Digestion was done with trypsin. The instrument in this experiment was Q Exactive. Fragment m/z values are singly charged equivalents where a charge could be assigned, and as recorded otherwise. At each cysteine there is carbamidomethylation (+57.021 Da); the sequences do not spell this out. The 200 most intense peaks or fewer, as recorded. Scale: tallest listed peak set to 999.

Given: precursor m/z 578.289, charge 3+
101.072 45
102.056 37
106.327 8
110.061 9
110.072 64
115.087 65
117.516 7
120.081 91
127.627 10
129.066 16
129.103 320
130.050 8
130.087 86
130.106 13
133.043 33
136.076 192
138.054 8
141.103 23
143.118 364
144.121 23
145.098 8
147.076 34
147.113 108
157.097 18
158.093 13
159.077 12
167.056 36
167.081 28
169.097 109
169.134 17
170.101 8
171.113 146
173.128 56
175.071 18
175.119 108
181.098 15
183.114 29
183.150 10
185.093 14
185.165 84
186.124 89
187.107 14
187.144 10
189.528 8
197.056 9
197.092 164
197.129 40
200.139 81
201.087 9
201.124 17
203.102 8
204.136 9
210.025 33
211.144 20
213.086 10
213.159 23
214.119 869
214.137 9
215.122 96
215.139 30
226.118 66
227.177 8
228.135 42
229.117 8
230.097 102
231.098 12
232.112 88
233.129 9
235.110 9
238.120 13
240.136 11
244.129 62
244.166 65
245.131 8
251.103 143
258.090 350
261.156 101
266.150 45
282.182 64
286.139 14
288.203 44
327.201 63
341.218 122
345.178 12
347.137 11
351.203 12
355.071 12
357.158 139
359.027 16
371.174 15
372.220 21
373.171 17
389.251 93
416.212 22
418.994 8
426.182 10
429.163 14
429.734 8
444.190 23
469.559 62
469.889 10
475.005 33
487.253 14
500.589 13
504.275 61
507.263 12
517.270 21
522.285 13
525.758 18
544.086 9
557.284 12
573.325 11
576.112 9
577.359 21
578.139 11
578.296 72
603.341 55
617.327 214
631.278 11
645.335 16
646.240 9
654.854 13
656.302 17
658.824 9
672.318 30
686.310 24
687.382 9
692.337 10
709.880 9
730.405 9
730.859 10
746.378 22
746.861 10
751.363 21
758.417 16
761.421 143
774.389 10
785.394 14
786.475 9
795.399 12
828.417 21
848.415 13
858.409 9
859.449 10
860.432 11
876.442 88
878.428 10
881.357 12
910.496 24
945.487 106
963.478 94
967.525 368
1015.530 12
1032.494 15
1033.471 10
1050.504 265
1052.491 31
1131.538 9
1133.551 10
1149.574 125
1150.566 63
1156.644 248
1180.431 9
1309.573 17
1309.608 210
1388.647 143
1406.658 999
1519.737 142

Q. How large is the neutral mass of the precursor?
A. The expression (m/z − 1.00728) × 3 evaluates to 1731.845 Da.

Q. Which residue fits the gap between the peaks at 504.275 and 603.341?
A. Peak-to-peak difference 99.066; matches valine (V), residue mass 99.068.

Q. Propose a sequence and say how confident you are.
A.
1. VNLPCVSSDGTVDKNK: 0.99

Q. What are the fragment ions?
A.
129.103 y1-18
130.087 y1-17
130.106 y1-18 13C
133.043 imm. C(cam)
147.076 internal SS-28
147.113 y1
159.077 internal GT
169.097 internal VS-18
170.101 internal VS-18 13C
173.128 internal TV-28
175.071 internal SS
183.114 internal TV-18
183.150 internal LP-28
186.124 a2
187.107 internal VS
197.092 b2-17
200.139 internal NL-28
201.124 internal TV
211.144 internal LP
214.119 b2
215.122 b2 13C
228.135 internal NL
230.097 internal PC-28
231.098 internal PC-28 13C
244.129 y2-17
245.131 y2-17 13C
258.090 internal PC
261.156 y2
327.201 b3
347.137 internal CVS
357.158 internal PCV
371.174 internal LPC
372.220 y3-17
373.171 internal DGTV
389.251 y3
444.190 internal PCVS
469.559 y13^3
469.889 y13^3 13C
487.253 y4-17
504.275 y4
525.758 y10^2
603.341 y5
751.363 y14-18^2
761.421 y7
876.442 y8
963.478 y9
1032.494 y10-18
1033.471 y10-17
1050.504 y10
1149.574 y11
1309.608 y12
1388.647 y13-18
1406.658 y13
1519.737 y14